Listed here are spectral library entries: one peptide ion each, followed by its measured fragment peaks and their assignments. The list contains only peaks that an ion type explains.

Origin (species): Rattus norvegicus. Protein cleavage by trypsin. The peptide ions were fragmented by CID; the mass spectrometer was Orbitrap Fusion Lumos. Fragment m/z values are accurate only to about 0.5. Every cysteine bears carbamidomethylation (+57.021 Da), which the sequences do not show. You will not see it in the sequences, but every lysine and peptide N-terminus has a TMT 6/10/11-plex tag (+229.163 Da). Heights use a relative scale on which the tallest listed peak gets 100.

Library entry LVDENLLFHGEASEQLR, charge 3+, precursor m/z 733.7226
1. 513.95/67.4 y9++
2. 557.39/22.8 b3
3. 587.43/20.0 y10++ or b8++
4. 632.33/16.8 y5
5. 633.43/9.1 y5 isotope
6. 656.03/38.9 b9++
7. 684.54/29.0 b10++
8. 686.37/13.0 b4
9. 703.30/27.1 y6
10. 704.29/12.9 y6 isotope
11. 727.90/21.4 parent-H2O+++
12. 784.60/16.8 b12++
13. 800.37/43.3 b5
14. 801.35/15.2 b5 isotope
15. 822.07/18.0 y14++
16. 832.37/16.9 y7
17. 883.61/11.1 b14-H2O++
18. 889.41/100.0 y8
19. 890.41/34.3 y8 isotope
20. 892.71/10.8 b14++
21. 913.28/62.2 b6
22. 956.74/17.8 b15++
23. 1013.30/12.3 b16++
24. 1026.54/85.5 y9 or b7
25. 1173.66/74.7 b8 or y10
Reliability: 0.99

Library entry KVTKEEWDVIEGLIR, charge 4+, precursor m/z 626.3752
1. 458.27/10.5 y4
2. 568.87/100.0 b8+++
3. 587.36/10.6 y5 or b1
4. 601.86/25.4 b9+++
5. 639.51/9.5 y14+++ or b10+++
6. 682.59/16.8 b11+++
7. 700.43/9.1 y6
8. 701.63/23.9 b12+++ or b6++
9. 799.43/15.2 y7
10. 800.42/8.0 y7 isotope
11. 852.46/6.9 b8++
12. 1100.61/3.4 y9
Reliability: 0.99

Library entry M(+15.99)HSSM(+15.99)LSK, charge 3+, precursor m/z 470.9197
1. 376.14/4.6 y1
2. 409.19/12.4 b5-H2O++
3. 418.12/13.7 b5++
4. 449.66/100.0 y6++
5. 463.24/17.4 y2
6. 464.91/20.9 parent-H2O+++
7. 514.15/3.8 b2
8. 576.39/12.6 y3
9. 577.35/2.4 y3 isotope
10. 723.49/4.4 y4
Reliability: 0.99

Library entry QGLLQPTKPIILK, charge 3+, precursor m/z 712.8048
1. 376.28/6.8 y1
2. 415.08/5.5 b2
3. 489.30/14.1 y2
4. 500.33/4.9 a3
5. 528.29/12.6 b3
6. 585.54/7.6 y6++
7. 602.36/14.5 y3
8. 635.88/4.5 y7++
9. 654.11/23.3 b8-H2O++
10. 663.01/100.0 b8++
11. 684.57/59.3 y8++
12. 706.96/17.5 parent-H2O+++
13. 748.40/9.9 y9++
14. 768.03/21.6 b10++
15. 769.38/27.6 b5
16. 770.29/3.5 b5 isotope
17. 805.17/18.3 y10++
18. 812.52/81.3 y5
19. 813.56/10.7 y5 isotope
20. 824.36/16.7 b11++
21. 881.14/10.8 b12++ or y12-H2O++
22. 890.19/24.8 y12++
23. 1367.95/5.0 y8
Reliability: 0.99